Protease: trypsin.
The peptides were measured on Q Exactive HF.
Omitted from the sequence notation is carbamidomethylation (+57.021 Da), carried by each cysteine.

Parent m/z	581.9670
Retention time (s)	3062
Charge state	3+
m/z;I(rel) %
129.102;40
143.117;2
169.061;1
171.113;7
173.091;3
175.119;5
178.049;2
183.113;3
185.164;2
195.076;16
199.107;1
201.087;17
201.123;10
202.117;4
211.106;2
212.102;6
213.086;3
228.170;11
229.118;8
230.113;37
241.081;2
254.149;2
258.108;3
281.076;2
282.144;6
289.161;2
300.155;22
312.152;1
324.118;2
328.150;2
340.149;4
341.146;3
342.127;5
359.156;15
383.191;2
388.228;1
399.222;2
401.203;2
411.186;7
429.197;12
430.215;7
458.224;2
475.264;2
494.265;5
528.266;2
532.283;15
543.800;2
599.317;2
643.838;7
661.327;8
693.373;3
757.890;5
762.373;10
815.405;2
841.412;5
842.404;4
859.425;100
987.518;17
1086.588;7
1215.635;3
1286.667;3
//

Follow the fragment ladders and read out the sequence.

The precursor's neutral mass is 1742.879 Da, given m/z 581.9670 and charge 3+.

Take water plus a proton (19.018) as the start and read the y series from the C-terminus:
y1 175.119: +156.101 = R
y2 289.161: +114.042 = N
y3 388.228: +99.067 = V
y4 475.264: +87.036 = S
y5 532.283: +57.019 = G
y6 661.327: +129.044 = E
y7 762.373: +101.046 = T
y8 859.425: +97.052 = P
y9 987.518: +128.093 = K
y10 1086.588: +99.070 = V
y11 1215.635: +129.047 = E
y12 1286.667: +71.032 = A
Difference between MH+ and the last y ion: 457.22 = residues not identified by this step

b series, N-terminal residue first, counted from a proton (1.007):
b2 230.113: +229.106 = perhaps Q + T (order unknown)
b3 359.156: +129.043 = E
b4 458.224: +99.068 = V

Sequence with mass gaps: (229.106 Da)EVAEVKPTEGSVNR.

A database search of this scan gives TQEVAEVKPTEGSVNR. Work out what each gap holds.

- TQ: calculated 229.106, observed 229.106
The whole peptide comes to 1742.880 Da, against 1742.879 measured.

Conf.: 99%
Peaks accounted for: 143.117 int VA-CO, 171.113 int VA, 173.091 int AE-CO, 175.119 y1, 199.107 int PT, 201.087 int AE, 201.123 int EV-CO, 202.117 a2, 211.106 int EV-H2O, 212.102 b2-H2O, 213.086 b2-NH3, 228.170 int VK, 229.118 int EV, 230.113 b2, 258.108 int QE, 282.144 int EVA-H2O, 289.161 y2, 300.155 int EVA, 328.150 int PTE, 341.146 b3-H2O, 342.127 b3-NH3, 359.156 b3, 388.228 y3, 399.222 int VAEV, 429.197 int EVAE, 430.215 y8++, 458.224 b4, 475.264 y4, 494.265 y9++, 532.283 y5, 543.800 y10++, 599.317 y11-H2O++, 643.838 y12++, 661.327 y6, 693.373 y13++, 757.890 y14++, 762.373 y7, 841.412 y8-H2O, 842.404 y8-NH3, 859.425 y8, 987.518 y9, 1086.588 y10, 1215.635 y11, 1286.667 y12